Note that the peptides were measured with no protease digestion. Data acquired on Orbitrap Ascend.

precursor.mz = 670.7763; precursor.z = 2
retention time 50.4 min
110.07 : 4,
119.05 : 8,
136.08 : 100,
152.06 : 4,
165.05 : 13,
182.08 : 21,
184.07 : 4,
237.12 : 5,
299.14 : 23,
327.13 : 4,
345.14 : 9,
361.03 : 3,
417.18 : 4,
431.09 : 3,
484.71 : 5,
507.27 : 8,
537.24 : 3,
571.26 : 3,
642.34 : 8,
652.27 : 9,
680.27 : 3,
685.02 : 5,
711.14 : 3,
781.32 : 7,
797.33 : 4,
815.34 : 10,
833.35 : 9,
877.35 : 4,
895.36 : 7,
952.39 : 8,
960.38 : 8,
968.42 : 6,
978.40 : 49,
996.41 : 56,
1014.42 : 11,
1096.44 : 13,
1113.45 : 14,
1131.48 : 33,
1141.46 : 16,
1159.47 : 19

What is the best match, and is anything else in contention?
YYDTHTNTYY 0.99

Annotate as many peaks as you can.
[(110.07, "imm. H"), (136.08, "imm. Y"), (182.08, "y1"), (299.14, "a2"), (327.13, "b2"), (345.14, "y2"), (680.27, "b5"), (781.32, "b6"), (877.35, "b7-18"), (895.36, "b7"), (968.42, "a8"), (978.40, "b8-18"), (996.41, "b8"), (1014.42, "y8"), (1131.48, "a9"), (1141.46, "b9-18"), (1159.47, "b9")]

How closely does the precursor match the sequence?
Theoretical m/z = 670.7751, thus error = +1.8 ppm.